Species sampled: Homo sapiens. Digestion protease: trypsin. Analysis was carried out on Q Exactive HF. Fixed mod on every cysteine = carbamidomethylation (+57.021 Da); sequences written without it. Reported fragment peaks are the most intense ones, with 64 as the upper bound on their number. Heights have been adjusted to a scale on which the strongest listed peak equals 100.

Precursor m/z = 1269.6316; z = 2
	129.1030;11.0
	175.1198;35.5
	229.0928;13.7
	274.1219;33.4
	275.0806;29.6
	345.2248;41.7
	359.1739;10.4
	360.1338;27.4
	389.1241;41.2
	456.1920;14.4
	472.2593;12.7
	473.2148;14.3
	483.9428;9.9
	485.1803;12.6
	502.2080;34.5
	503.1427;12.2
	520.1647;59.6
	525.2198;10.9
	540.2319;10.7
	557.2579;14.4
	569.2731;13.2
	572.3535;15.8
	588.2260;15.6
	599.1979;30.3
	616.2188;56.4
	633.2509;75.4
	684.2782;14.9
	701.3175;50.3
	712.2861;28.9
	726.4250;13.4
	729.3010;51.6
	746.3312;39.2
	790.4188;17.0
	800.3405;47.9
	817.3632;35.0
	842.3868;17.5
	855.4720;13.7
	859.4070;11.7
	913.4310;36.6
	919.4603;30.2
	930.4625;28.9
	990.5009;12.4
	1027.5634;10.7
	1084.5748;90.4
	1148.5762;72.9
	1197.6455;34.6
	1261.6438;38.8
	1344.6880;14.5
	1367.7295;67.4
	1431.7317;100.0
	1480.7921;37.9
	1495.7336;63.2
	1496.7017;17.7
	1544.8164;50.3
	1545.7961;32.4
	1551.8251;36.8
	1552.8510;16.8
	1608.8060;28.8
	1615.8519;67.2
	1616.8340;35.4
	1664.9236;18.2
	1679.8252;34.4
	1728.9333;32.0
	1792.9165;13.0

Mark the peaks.
175.1198 y1
274.1219 b2
345.2248 y3
359.1739 internal-NML
360.1338 internal-NNM
389.1241 internal-CNN
472.2593 internal-NMLL
473.2148 internal-NNML
485.1803 b4-NH3
502.2080 b4
520.1647 internal-CNNM
572.3535 y5
616.2188 b5-NH3
633.2509 b5
726.4250 y7-CH4SO
729.3010 b6-NH3
746.3312 b6
790.4188 y7
842.3868 b7-NH3
855.4720 y8-CH4SO
859.4070 b7
913.4310 b8-NH3
919.4603 y8
930.4625 b8
990.5009 y9
1084.5748 y11-CH4SO
1148.5762 y11
1261.6438 y12
1344.6880 y13-CH4SO
1431.7317 y14-CH4SO
1495.7336 y14
1544.8164 y15-CH4SO
1608.8060 y15
1615.8519 y16-CH4SO
1679.8252 y16
1728.9333 y17-CH4SO
1792.9165 y17

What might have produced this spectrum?
ICNNMLLAISM[+15.9949]IGTAEAM[+15.9949]NLGIR
Probability correct: 99%

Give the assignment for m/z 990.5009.
The annotation at m/z 990.5009 is y9, which stands for the last 9 residues (AEAMNLGIR), charge 1+.